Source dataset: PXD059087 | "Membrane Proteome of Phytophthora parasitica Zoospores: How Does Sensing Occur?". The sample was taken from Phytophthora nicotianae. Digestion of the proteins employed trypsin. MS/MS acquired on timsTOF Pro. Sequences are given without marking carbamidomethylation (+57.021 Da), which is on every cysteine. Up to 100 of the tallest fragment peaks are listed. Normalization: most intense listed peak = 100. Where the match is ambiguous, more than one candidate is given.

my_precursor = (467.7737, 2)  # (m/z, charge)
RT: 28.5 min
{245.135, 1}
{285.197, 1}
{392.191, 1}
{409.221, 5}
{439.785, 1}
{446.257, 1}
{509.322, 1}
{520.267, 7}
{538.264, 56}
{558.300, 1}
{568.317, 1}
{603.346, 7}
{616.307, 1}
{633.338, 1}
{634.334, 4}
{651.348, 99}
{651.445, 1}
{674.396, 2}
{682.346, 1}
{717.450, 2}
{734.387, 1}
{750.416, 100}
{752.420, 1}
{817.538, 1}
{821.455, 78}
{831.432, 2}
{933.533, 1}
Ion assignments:
- 409.221: y3 +FSR
- 538.264: y4 +E
- 651.348: y5 +L
- 750.416: y6 +V
- 821.455: y7 +A
- 392.191: y3-NH3
- 633.338: y5-H2O
ID: LAVLEFSR
Est. probability: 99%
Monoisotopic mass: 933.5284 Da; Precursor error: +4.8 ppm; Backbone bonds with an ion: 5 of 7; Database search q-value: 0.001; Observed mass: 933.533 Da; Order not shown by the fragments: F6-R8